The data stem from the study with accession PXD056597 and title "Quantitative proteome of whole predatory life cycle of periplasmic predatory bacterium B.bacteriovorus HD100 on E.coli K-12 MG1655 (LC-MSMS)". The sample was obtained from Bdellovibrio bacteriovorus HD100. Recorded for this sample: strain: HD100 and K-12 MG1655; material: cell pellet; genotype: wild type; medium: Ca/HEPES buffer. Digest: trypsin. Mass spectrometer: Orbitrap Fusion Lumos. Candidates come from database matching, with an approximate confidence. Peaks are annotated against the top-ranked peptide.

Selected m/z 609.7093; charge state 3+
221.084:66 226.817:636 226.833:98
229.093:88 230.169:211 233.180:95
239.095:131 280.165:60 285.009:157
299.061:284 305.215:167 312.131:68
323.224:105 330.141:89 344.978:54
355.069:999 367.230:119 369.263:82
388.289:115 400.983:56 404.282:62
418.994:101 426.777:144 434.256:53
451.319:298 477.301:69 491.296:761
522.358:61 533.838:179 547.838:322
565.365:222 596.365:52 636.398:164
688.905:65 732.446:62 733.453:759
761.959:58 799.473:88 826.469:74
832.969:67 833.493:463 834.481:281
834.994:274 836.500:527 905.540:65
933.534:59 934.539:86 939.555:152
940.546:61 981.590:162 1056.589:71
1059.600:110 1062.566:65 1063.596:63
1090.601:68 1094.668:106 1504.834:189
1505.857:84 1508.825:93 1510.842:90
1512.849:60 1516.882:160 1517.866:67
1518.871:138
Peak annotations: 451.319 (y1), 565.365 (y2), 636.398 (y3), 733.453 (y4), 367.230 (y4^2), 1090.601 (y7), 369.263 (b1^2), 426.777 (b2^2), 981.590 (b3), 491.296 (b3^2), 1094.668 (b4), 547.838 (b4^2), 596.365 (b5^2), 688.905 (b7^2), 305.215 (whole tag)
Putative peptide: (tmtpro)-K(tmtpro)DEIPANK(tmtpro)
Probability correct: 0.99
Mods: a TMTpro tag on the N-terminus, a TMTpro tag on K1 and a TMTpro tag on K8; Share of listed intensity explained: 32%; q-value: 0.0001; Observed mass: 1826.106 Da; Order not shown by the fragments: none